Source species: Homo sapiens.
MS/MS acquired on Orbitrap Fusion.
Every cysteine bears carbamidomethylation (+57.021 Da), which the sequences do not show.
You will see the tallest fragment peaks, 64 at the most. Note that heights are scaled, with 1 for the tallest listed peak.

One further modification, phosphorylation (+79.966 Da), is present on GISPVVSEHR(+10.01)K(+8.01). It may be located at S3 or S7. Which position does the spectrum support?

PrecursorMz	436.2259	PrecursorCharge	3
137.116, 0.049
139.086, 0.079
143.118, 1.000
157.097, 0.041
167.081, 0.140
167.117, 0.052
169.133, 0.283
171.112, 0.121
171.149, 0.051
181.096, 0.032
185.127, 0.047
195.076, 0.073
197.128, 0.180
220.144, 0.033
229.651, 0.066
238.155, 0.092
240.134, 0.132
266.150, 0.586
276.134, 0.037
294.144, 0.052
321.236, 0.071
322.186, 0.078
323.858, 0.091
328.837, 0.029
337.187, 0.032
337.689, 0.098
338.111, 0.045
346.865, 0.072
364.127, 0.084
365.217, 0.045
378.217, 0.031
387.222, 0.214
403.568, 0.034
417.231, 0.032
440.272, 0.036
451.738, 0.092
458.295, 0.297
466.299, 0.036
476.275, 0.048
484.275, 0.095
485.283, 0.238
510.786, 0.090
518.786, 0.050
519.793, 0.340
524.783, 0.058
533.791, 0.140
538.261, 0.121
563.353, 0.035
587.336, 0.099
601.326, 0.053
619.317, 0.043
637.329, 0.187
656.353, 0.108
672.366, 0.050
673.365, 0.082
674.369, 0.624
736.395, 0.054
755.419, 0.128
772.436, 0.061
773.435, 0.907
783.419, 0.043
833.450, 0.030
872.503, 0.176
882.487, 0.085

With the modification on S3 there is a fit to y8(2+) at 485.283, y5 at 674.369 and y6 at 773.435; with it on S7 there is not. Localized to S3: GIS(+79.97)PVVSEHR(+10.01)K(+8.01).

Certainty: firm, 99%
Peak assignments:
y2 321.236
y3 458.295
y3(2+) 229.651
y4 587.336
y5 674.369
y5(2+) 337.689
y6 773.435
y6(2+) 387.222
y7 872.503
y8(2+) 485.283
y8(3+) 323.858
b2 171.112
b3 338.111
y1-H2O 137.116
y5-H2O 656.353
y6-H2O 755.419
y6-H2O(2+) 378.217
y8-H2O(2+) 476.275
y9-H3PO4(2+) 519.793
b3-H3PO4 240.134
b4-H3PO4 337.187
a2 143.118
precursor-H3PO4(3+) 403.568
internal PV-CO 169.133
internal PV 197.128
internal S(+79.97)PV 364.127